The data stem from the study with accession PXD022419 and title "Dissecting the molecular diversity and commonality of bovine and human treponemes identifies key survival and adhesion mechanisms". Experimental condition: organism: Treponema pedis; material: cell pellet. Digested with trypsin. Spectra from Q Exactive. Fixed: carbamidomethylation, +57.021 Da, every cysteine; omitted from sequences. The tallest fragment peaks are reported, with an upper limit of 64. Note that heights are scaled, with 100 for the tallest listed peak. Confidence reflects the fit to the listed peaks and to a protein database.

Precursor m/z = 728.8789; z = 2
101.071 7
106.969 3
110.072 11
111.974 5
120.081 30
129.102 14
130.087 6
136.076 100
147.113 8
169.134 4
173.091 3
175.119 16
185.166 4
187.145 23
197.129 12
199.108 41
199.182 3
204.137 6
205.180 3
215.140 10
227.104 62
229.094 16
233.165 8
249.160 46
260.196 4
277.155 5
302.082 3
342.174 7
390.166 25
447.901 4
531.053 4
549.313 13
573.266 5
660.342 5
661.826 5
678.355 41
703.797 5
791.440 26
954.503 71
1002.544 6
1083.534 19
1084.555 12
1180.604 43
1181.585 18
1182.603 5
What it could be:
1) YLPEYIEFINR (99%)
Monoisotopic mass: 1455.7398 Da
Precursor mass error: +2.4 ppm
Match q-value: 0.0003
Annotated peaks: {"175.12": "y1", "549.31": "y4", "678.36": "y5", "791.44": "y6", "954.50": "y7", "1083.53": "y8", "1180.60": "y9", "277.16": "b2", "660.34": "y5-H2O", "249.16": "a2", "199.11": "internal PE-CO", "227.10": "internal PE", "390.17": "internal PEY", "120.08": "imm F", "136.08": "imm Y"}